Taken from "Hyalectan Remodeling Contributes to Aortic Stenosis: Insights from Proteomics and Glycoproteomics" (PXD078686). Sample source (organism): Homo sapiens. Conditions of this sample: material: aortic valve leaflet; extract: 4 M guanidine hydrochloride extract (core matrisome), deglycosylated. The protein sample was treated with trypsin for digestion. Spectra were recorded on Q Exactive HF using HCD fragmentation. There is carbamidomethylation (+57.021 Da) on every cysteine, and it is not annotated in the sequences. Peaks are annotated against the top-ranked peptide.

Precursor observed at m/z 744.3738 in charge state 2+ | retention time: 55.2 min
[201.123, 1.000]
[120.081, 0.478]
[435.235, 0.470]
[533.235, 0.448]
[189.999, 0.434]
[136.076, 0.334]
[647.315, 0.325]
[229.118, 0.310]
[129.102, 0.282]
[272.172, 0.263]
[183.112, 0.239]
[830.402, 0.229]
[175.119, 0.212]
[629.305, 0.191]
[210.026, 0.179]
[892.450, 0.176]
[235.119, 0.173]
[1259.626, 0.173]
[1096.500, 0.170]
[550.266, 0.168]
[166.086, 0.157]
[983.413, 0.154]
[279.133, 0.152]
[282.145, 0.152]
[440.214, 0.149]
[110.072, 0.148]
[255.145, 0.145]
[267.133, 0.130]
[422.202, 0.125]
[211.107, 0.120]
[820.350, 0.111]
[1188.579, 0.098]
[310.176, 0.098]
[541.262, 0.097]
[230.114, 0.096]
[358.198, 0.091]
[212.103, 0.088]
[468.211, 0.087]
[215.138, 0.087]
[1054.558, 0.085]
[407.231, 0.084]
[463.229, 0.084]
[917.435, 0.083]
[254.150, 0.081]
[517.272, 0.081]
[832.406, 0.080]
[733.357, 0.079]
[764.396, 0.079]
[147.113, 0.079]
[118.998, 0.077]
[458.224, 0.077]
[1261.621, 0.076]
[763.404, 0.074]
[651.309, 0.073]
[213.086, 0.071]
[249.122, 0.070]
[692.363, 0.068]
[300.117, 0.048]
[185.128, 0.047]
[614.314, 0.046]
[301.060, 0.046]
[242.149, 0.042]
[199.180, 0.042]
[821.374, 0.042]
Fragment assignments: 166.086 [y1] | 267.133 [y2] | 733.357 [y6] | 830.402 [y7] | 917.435 [y8] | 1188.579 [y11] | 1259.626 [y12] | 229.118 [b2] | 458.224 [b5] | 892.450 [b9] | 249.122 [y2-H2O] | 211.107 [b2-H2O] | 282.145 [b3-H2O] | 440.214 [b5-H2O] | 201.123 [a2] | 212.103 [AGT-H2O internal] | 230.114 [AGT internal] | 435.235 [LSPH internal] | 463.229 [PHVE internal] | 110.072 [imm. H] | 120.081 [imm. F]
Best match: EVAGTLSPHVETTF
Confidence in the match: 0.99
PTMs: none | Calculated mass: 1486.7304 Da | Mass error: +1.8 ppm | Intensity explained: 43% | Neutral mass: 1486.733 Da | Cleavage: one end was not made by the enzyme | Residues whose order the peaks leave open: E1-V2, G4-T5, V10-T12